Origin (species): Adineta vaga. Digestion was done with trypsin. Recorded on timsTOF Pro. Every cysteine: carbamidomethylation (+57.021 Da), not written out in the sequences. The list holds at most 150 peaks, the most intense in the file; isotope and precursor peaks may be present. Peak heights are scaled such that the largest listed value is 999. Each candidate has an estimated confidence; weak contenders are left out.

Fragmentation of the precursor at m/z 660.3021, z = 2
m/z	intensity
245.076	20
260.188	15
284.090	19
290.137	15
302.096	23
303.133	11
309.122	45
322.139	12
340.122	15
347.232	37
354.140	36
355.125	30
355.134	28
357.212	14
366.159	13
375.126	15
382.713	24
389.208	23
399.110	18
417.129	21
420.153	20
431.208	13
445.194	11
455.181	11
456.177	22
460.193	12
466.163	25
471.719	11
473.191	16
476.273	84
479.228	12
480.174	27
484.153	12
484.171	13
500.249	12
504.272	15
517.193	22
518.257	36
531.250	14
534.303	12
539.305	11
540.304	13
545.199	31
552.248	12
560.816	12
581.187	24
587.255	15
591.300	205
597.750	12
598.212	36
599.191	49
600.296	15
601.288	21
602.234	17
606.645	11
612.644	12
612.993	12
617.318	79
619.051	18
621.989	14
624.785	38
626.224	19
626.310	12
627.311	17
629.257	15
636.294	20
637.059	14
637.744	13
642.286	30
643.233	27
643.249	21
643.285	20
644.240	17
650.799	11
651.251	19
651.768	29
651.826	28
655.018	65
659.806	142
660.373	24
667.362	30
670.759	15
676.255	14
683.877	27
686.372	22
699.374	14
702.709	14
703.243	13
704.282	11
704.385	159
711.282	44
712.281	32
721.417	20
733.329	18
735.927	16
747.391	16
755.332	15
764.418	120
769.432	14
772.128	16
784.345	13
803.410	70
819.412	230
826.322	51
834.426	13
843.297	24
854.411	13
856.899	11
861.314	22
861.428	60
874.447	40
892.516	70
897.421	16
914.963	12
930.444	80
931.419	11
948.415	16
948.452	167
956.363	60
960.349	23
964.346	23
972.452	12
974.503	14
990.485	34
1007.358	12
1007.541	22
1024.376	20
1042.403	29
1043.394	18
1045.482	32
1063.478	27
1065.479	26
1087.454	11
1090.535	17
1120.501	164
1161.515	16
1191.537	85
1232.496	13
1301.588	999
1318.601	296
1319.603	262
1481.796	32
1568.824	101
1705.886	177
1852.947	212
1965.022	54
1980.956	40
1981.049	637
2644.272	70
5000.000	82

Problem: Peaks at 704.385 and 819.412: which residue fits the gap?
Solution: Delta = 115.027; match: aspartate (D) (residue mass 115.027).

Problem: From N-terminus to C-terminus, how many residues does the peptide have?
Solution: Residue count: 12.

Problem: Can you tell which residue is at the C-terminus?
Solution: K, lysine.

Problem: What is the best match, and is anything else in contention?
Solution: QAGDEDLDESIK (prob. 99%)

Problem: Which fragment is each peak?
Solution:
ion	m/z
p	1319.603
y7	819.412
y5	591.300
y8	948.452
y10	1120.501
y6	704.385
y11	1191.537
y4	476.273
y8-H2O	930.444
b8-H2O	826.322
b6-NH3	599.191
y3	347.232
b6-H2O	598.212
b4-H2O	354.140
y9-H2O	1045.482
b4-NH3	355.125
b10-H2O	1042.403
y9	1063.478
y6-H2O	686.372
GDED internal	417.129
DEDL internal	473.191
b5-NH3	484.171
y10-NH3^2	552.248
y8-NH3	931.419
LDES internal	445.194

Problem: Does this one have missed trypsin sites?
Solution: None present.

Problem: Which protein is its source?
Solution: EF-hand domain-containing protein (EDS130_LOCUS1250, A0A813N5B6, Adineta ricciae), residues 176 to 187; number of other genes with the same peptide: 6.